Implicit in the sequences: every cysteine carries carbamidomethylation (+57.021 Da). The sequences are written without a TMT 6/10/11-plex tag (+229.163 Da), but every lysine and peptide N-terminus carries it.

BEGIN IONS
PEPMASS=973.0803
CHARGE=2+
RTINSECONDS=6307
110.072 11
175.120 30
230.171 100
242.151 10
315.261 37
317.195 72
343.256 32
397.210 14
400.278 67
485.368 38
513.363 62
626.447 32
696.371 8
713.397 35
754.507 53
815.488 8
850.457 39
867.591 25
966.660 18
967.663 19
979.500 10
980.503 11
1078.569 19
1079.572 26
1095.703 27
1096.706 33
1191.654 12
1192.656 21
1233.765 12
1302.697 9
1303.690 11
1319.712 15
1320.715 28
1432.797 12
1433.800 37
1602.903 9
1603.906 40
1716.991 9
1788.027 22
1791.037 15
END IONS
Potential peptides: {"IGIIQIVEHPALDAAR": "99%"}
PTMs: only the fixed ones | Molecular formula: C85[13C]4H150N23[15N]O24 | Monoisotopic mass: 1944.1359 Da | Precursor error: +5.2 ppm | Backbone bonds with an ion: 11 of 15 | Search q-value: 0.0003 | Source protein: ABC transporter substrate-binding protein (Dhaf_2828, B8FXD3) | Location: 51-66 | Organism: Desulfitobacterium hafniense | Residues the ladder does not order: P10-D13
Interpreted peaks: y1 at 175.120; y3 at 317.195; y7 at 713.397; y8 at 850.457; y9 at 979.500; y10 at 1078.569; y11 at 1191.654; y12 at 1319.712; y13 at 1432.797; y15 at 1602.903; b1 at 343.256; b2 at 400.278; b3 at 513.363; b4 at 626.447; b5 at 754.507; b6 at 867.591; b7 at 966.660; b8 at 1095.703; y7-NH3 at 696.371; y12-NH3 at 1302.697; a1 at 315.261; a3 at 485.368; internal IQ at 242.151; internal PALD at 397.210; imm(H) at 110.072; whole tag at 230.171; b7 isotope at 967.663; y9 isotope at 980.503; b8 isotope at 1096.706; y12-NH3 isotope at 1303.690

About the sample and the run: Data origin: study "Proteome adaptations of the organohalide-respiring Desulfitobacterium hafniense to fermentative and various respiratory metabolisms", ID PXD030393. The origin of the sample is Desulfitobacterium hafniense DCB-2. Experimental condition: strain: DCB-2; material: cells; extract: OFF-Gel peptide fraction; fraction: 05. Proteolysis was carried out with trypsin. Instrument = Orbitrap Fusion Lumos; fragmentation = HCD.